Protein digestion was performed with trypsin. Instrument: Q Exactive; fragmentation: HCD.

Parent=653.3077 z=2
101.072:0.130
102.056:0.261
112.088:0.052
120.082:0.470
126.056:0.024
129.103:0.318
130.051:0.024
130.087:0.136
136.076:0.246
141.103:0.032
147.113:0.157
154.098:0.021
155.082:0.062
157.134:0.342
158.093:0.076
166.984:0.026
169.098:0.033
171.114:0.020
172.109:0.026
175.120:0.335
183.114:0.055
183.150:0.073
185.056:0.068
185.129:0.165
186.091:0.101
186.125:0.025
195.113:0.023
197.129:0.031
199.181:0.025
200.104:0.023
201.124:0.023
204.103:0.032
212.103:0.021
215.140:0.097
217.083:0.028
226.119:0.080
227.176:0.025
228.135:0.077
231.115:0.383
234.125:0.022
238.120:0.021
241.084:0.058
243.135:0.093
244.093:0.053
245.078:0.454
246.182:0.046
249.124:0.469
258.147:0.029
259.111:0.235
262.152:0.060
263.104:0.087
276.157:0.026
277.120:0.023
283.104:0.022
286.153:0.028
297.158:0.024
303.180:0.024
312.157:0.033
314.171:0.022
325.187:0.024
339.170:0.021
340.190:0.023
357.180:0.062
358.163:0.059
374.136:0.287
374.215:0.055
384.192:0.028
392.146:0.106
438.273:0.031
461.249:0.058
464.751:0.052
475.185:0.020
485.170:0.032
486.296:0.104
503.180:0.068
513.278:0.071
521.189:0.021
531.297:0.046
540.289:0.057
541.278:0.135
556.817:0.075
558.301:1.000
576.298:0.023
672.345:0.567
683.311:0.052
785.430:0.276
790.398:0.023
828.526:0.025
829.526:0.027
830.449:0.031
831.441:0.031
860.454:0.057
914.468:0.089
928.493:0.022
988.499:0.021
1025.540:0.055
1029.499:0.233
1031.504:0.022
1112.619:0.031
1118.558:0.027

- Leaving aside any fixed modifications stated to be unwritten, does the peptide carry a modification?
  Nope.

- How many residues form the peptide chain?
  Residues: 11.

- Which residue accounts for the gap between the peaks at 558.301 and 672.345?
  Subtraction gives 114.044, which matches the residue mass of asparagine (N) (114.043).

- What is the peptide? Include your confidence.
  EFDELNPSAQR
Conf.: near certain

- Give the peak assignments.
  imm(Q) at 101.072, a1 at 102.056, imm(R-NH3) at 112.088, imm(F) at 120.082, y1-NH3 at 158.093, internal AQ-CO at 172.109, y1 at 175.120, internal AQ at 200.104, internal NP at 212.103, internal EL-CO at 215.140, internal DE-CO at 217.083, internal LN at 228.135, internal EL at 243.135, internal DE at 245.078, a2 at 249.124, b2-H2O at 259.111, internal FD at 263.104, b2 at 277.120, y2-NH3 at 286.153, y2 at 303.180, internal LNP at 325.187, internal ELN-H2O at 339.170, internal ELN at 357.180, internal DEL at 358.163, b3-H2O at 374.136, y3 at 374.215, internal PSAQ at 384.192, b3 at 392.146, y4 at 461.249, b4-H2O at 503.180, b4 at 521.189, y5-H2O at 540.289, y5-NH3 at 541.278, y5 at 558.301, y6 at 672.345, y7 at 785.430, y8 at 914.468, y9 at 1029.499

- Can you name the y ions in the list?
  y1, y2, y3, y4, y5, y6, y7, y8 and y9.

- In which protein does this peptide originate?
  Sarcoplasmic/endoplasmic reticulum calcium ATPase 2 (ATP2A2, P16615), residues 656 to 666.

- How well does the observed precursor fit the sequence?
  The error is +0.9 ppm, given a calculated m/z of 653.3071.

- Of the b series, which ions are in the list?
  b2, b3 and b4.